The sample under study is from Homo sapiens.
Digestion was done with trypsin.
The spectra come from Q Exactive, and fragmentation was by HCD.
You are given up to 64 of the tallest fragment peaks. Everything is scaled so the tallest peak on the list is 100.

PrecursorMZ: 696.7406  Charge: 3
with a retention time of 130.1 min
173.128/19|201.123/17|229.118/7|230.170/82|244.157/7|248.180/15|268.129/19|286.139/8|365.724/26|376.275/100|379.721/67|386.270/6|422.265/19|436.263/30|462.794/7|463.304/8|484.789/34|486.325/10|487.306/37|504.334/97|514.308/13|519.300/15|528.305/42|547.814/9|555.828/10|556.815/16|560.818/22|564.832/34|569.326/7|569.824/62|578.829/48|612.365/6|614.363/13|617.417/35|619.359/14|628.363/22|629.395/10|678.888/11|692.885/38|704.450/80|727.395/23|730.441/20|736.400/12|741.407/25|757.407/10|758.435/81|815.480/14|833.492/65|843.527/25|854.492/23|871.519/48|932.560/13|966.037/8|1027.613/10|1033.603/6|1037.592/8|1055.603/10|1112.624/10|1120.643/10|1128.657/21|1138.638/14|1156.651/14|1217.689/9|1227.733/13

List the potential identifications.
(tmt)-RSVGELPSTVESLQK(tmt)
Reliability: 0.99

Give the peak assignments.
  376.275 y1
  504.334 y2
  617.417 y3
  704.450 y4
  833.492 y5
  932.560 y6
  1033.603 y7
  1120.643 y8
  560.818 y8++
  1217.689 y9
  386.270 b1
  629.395 b4
  758.435 b5
  379.721 b5++
  871.519 b6
  436.263 b6++
  484.789 b7++
  1055.603 b8
  528.305 b8++
  1156.651 b9
  578.829 b9++
  628.363 b10++
  692.885 b11++
  736.400 b12++
  486.325 y2-H2O
  487.306 y2-NH3
  244.157 y2-NH3++
  815.480 y5-H2O
  612.365 b4-NH3
  741.407 b5-NH3
  854.492 b6-NH3
  1037.592 b8-H2O
  519.300 b8-H2O++
  1138.638 b9-H2O
  569.824 b9-H2O++
  619.359 b10-H2O++
  727.395 b12-H2O++
  730.441 a5
  843.527 a6
  1027.613 a8
  1128.657 a9
  173.128 int(TV-CO)
  201.123 int(TV)
  229.118 int(VE)
  268.129 int(VGE-H2O)
  286.139 int(VGE)
  230.170 tag ion